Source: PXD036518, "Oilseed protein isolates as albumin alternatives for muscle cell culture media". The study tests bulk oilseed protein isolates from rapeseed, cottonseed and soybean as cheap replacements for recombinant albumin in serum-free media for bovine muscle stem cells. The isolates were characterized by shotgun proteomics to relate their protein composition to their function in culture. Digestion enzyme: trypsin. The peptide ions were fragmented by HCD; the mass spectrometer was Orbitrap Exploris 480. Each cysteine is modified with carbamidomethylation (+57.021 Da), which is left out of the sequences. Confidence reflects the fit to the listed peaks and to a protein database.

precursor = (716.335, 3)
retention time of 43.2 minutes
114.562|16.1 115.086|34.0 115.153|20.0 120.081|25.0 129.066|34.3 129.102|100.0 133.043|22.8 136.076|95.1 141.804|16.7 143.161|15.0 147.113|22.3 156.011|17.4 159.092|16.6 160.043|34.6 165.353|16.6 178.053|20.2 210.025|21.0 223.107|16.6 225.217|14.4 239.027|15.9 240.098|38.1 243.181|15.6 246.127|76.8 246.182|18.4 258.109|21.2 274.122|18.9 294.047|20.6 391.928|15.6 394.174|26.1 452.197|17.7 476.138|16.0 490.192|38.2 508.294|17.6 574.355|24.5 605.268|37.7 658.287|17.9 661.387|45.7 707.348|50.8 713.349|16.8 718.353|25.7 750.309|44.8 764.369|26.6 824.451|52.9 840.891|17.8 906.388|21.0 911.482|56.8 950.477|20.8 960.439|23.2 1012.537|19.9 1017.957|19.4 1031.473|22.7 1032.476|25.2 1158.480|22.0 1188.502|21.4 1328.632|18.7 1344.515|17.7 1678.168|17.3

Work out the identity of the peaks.
y1 at 147.113 | y2 at 246.182 | y5 at 574.355 | y6 at 661.387 | y7 at 824.451 | y8 at 911.482 | y9 at 1012.537 | b4 at 490.192 | b6 at 750.309 | y1-H2O at 129.102 | immonium Y at 136.076

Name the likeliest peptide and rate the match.
YPNDPYEQQTSYSTQVVK
Est. probability: 99%

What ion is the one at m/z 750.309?
Ion: b6. m/z: 750.309. Corresponds to the first 6 residues (YPNDPY), charge 1+.

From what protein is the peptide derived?
Oleosin 1 (OLEO1, A0A0R0EDR0, Glycine max), residues 16 to 33.

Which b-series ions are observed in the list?
b4 and b6.